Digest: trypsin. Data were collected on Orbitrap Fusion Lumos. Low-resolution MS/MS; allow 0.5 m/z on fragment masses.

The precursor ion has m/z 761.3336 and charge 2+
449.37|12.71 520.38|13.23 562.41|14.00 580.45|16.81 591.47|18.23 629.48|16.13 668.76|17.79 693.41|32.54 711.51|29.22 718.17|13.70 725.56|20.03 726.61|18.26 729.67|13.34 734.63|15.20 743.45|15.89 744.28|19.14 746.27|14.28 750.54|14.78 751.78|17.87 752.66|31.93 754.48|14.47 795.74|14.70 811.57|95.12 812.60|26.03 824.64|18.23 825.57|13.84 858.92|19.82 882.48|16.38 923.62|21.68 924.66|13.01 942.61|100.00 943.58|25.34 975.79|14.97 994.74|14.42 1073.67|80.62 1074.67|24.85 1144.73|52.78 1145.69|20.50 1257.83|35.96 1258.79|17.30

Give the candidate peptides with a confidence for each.
YTLAMMGYAEEDK (prob. 99%)

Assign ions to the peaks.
{"449.37": "b4", "520.38": "y4", "562.41": "b5-H2O", "580.45": "b5", "591.47": "y5", "629.48": "y11²⁺", "711.51": "b6", "750.54": "b7-H2O", "752.66": "precursor-H2O²⁺", "754.48": "y6", "811.57": "y7", "812.60": "y7 M+1", "942.61": "y8", "943.58": "y8 M+1", "1073.67": "y9", "1074.67": "y9 M+1", "1144.73": "y10", "1145.69": "y10 M+1", "1257.83": "y11", "1258.79": "y11 M+1"}

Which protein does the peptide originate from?
Lactoylglutathione lyase (SELMODRAFT_87670, D8R8A0), residues 193 to 205 (not unique: other genes encoding it, 1).

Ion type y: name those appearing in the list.
y4, y5, y6, y7, y8, y9, y10 and y11.

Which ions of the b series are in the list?
b4, b5 and b6.